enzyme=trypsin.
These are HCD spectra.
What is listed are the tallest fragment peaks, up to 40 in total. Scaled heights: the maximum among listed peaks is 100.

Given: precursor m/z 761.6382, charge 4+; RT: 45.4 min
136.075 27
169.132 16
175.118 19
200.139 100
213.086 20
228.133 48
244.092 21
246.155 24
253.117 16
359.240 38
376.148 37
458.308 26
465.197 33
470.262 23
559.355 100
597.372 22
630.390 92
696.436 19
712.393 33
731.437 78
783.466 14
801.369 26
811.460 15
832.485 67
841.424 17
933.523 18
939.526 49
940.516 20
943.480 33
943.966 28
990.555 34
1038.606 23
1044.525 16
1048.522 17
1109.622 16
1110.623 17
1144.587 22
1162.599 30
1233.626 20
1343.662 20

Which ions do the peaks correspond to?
{"200.139": "a2", "559.355": "y5", "630.390": "y6", "731.437": "y7", "832.485": "y8", "939.526": "b9", "228.133": "b2", "359.240": "y3", "990.555": "y10", "1162.599": "y12", "458.308": "y4", "246.155": "y2", "470.262": "b9++", "1038.606": "b10", "1144.587": "y12-H2O", "597.372": "b6", "244.092": "int QD", "1233.626": "y13", "696.436": "b7", "175.118": "y1", "933.523": "y9", "841.424": "b16++", "1110.623": "b11 13C", "1109.622": "b11"}

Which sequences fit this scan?
NIGAKLVQDVANNTNEEAGDGTTTATVLAR (very high)

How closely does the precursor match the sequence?
Error in ppm: +0.6 (calculated m/z 761.6377).

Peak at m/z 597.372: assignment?
The peak at m/z 597.372 is assigned to b6, which represents the first 6 residues (NIGAKL), charge 1+.

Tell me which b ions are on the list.
b2, b6, b7, b9, b10, b11 and b16.